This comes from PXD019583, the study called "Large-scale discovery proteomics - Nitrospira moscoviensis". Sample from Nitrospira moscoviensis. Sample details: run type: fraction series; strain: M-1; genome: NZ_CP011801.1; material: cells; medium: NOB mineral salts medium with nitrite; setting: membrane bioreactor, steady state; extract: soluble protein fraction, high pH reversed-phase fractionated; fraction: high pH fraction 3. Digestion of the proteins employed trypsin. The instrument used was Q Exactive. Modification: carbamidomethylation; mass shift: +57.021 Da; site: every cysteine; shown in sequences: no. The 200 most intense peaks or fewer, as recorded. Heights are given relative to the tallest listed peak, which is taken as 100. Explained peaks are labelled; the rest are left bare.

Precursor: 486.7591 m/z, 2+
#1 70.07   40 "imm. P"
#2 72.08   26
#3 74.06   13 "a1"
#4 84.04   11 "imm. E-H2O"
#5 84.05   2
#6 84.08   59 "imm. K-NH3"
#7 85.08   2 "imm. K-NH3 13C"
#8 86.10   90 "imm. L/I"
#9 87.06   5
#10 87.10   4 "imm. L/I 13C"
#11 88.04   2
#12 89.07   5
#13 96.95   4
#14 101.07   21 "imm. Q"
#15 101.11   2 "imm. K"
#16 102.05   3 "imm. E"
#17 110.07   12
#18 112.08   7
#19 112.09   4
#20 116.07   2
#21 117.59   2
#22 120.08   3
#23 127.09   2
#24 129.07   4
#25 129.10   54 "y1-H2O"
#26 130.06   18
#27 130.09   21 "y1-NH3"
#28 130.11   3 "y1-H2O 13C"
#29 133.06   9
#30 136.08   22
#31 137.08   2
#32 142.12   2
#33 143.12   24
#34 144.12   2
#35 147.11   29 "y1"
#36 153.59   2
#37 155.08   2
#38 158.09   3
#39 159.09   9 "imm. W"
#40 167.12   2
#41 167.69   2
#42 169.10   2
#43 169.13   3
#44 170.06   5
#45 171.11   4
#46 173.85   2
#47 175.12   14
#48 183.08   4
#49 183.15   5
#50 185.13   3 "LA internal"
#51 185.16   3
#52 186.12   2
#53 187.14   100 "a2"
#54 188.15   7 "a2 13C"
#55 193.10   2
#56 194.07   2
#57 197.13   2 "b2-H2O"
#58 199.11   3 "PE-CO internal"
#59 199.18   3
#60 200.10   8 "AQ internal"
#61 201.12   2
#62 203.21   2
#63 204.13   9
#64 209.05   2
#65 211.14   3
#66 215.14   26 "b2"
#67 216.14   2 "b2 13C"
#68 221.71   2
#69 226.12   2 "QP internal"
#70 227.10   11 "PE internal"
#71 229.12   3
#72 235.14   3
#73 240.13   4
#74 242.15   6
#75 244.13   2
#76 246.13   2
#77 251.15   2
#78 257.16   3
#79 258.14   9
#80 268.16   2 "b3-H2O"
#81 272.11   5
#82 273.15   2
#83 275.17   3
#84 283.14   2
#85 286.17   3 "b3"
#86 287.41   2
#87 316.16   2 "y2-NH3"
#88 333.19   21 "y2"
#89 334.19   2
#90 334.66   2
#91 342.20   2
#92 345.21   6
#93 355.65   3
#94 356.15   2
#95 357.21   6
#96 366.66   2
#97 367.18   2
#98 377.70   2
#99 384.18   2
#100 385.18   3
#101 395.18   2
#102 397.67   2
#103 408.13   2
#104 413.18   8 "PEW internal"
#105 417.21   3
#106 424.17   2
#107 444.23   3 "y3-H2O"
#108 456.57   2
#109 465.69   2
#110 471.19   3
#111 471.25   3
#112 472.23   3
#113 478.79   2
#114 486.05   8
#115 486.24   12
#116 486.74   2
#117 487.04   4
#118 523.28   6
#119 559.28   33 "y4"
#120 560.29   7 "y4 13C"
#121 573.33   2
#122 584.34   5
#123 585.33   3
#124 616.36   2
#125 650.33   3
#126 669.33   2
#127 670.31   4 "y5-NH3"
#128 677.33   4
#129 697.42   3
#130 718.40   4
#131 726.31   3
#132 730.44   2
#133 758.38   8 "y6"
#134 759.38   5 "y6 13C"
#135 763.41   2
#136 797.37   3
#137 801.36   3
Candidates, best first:
- TLAQPEWK, 0.98
Chemical formula: C45H69N11O13
Monoisotopic mass: 971.5076 Da
Precursor mass error: -4.1 ppm
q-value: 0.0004
Protein: 6-phosphogluconolactonase (pgl, A0A0K2G6Y4)
Species: Nitrospira moscoviensis
Precursor neutral mass: 971.504 Da
Order taken from the database: T1-L2, P5-E6